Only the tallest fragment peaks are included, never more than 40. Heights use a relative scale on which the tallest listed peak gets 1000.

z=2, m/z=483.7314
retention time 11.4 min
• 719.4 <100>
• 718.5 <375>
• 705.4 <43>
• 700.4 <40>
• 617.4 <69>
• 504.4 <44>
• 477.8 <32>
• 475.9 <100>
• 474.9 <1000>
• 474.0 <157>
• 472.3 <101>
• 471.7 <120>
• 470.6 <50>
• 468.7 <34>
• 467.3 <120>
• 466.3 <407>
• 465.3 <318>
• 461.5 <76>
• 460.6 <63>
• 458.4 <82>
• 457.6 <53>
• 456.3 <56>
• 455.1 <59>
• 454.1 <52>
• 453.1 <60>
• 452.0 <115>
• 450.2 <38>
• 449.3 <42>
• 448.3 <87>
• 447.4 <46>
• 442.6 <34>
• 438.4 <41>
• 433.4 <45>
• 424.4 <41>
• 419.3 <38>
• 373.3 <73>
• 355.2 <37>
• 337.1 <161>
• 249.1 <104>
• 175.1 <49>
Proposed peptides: {"TM(+15.99)TLNNEK": "high, 99%"}
Modified residues: oxidation on M2
Molecular formula: C38H67N11O16S
Calculated monoisotopic mass: 965.4488 Da
Mass error: -0.6 ppm
Backbone bonds with an ion: 4 of 7
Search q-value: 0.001
Annotated peaks:
y4: 504.4
y5: 617.4
y6: 718.5
y7²⁺: 433.4
b2: 249.1
y3-NH3: 373.3
y6-H2O: 700.4
precursor-H2O²⁺: 474.9
y6 iso1: 719.4

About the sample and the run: Sample source (organism): Clostridioides difficile 050-P50-2011. Proteolysis: trypsin. Data were collected with CID fragmentation on LTQ Orbitrap Elite. MS2 resolution: low (0.5 m/z tolerance).